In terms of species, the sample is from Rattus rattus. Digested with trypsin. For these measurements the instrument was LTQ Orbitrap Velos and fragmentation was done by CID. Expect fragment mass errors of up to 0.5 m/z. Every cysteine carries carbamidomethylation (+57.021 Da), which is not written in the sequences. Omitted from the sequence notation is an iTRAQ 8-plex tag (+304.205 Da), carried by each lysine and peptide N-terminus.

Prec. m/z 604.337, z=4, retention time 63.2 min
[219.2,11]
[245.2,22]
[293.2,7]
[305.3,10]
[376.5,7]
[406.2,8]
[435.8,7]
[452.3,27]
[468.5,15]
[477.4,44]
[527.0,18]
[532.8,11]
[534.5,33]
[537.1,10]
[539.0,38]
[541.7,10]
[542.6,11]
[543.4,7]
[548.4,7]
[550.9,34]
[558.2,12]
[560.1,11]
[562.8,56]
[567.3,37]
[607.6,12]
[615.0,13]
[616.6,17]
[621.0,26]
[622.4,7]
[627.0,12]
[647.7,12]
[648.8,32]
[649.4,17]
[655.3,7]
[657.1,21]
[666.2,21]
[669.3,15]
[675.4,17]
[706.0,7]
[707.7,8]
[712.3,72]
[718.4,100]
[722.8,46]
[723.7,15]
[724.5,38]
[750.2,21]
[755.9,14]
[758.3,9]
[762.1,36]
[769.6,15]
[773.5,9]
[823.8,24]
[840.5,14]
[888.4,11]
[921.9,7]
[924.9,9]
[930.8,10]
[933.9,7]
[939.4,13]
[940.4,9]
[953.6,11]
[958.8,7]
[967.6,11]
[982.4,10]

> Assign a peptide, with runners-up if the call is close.
FSTETTFLVDKYEIL
Match probability: 0.99

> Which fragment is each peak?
{"245.2": "y2", "435.8": "b5^2", "452.3": "b1", "550.9": "b7-H2O^2", "560.1": "b7^2", "607.6": "b8-H2O^2", "616.6": "b8^2", "622.4": "b3-H2O", "648.8": "y8^2", "657.1": "b9-H2O^2", "666.2": "b9^2", "722.8": "y9^2", "769.6": "b4", "823.8": "y11^2", "888.4": "y12^2", "939.4": "b11^2", "953.6": "b6-H2O", "982.4": "y14^2"}

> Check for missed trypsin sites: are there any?
The number of missed sites is 1: after K11.

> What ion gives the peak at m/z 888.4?
m/z 888.4 is y12^2: the last 12 residues (ETTFLVDKYEIL), charge 2+.